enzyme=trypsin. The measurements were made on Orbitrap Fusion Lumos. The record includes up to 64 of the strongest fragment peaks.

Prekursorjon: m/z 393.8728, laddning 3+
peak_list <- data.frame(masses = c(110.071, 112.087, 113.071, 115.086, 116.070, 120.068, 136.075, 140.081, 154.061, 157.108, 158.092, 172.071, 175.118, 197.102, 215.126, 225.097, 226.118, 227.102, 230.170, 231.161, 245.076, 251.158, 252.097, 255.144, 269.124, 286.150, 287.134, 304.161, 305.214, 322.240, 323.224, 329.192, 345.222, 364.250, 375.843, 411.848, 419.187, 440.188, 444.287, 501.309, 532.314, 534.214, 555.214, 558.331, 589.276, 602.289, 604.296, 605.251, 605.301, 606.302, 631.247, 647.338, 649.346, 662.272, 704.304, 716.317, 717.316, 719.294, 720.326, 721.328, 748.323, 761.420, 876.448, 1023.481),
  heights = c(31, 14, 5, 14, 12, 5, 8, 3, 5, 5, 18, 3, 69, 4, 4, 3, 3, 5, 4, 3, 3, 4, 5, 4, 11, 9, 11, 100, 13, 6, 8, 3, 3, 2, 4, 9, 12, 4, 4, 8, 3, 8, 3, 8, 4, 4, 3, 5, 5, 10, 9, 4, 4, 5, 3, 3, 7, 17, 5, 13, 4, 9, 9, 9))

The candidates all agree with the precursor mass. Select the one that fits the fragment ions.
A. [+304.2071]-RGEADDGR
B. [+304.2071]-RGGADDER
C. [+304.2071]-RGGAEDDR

B, that is, [+304.2071]-RGGADDER. b and y ions that find a matching peak: 4 for A, 10 for B and 6 for C.

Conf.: 0.99
Marked peaks: 175.118 [y1], 304.161 [y2], 419.187 [y3], 534.214 [y4], 605.251 [y5], 662.272 [y6], 719.294 [y7], 231.161 [b1^2], 761.420 [b5], 876.448 [b6], 157.108 [y1-18], 158.092 [y1-17], 286.150 [y2-18], 287.134 [y2-17], 501.309 [b2-17], 251.158 [b2-17^2], 558.331 [b3-17], 245.076 [int(DE)], 112.087 [Imm-R-17], 305.214 [cleaved tag]